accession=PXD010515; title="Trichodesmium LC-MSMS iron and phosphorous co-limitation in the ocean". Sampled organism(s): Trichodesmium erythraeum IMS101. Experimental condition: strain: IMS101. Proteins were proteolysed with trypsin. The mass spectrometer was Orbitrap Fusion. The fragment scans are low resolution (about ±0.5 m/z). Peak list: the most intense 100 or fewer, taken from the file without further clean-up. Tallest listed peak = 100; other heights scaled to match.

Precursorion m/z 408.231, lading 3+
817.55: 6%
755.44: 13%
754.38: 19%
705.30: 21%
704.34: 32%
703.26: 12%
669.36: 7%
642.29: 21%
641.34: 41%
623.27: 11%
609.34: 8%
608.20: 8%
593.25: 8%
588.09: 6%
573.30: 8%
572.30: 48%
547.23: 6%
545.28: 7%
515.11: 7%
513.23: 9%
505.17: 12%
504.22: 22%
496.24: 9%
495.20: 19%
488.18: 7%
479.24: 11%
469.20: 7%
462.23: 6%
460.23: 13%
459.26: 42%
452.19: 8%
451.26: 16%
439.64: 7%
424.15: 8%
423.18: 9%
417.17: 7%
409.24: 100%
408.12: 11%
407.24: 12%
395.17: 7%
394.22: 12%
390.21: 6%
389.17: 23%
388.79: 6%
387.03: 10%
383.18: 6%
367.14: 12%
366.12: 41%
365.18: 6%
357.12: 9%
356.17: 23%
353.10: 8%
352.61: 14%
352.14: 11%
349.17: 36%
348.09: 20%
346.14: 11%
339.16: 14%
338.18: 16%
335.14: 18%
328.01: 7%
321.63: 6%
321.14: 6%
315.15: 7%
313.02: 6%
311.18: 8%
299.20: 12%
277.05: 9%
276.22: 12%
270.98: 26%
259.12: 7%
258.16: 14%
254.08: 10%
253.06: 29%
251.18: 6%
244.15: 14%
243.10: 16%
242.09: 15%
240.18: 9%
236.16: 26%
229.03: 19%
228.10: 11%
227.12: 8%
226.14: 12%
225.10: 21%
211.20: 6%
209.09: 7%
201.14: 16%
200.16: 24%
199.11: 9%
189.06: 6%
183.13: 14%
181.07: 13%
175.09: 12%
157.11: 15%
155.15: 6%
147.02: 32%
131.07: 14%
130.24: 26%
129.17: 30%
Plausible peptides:
- IQNLIHDLEK (confidence 99%)
Calculated mass: 1221.6717 Da
Matched intensity: 19%
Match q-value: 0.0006
Measured neutral mass: 1221.671 Da
Annotation: y1 (147.02); y2 (276.22); y3 (389.17); y4 (504.22); y5 (641.34); y5^2 (321.14); y6 (754.38); b2 (242.09); b3 (356.17); b4 (469.20); y2-H2O (258.16); b3-H2O (338.18); b4-H2O (451.26); y3 iso1 (390.21); y5 iso1 (642.29)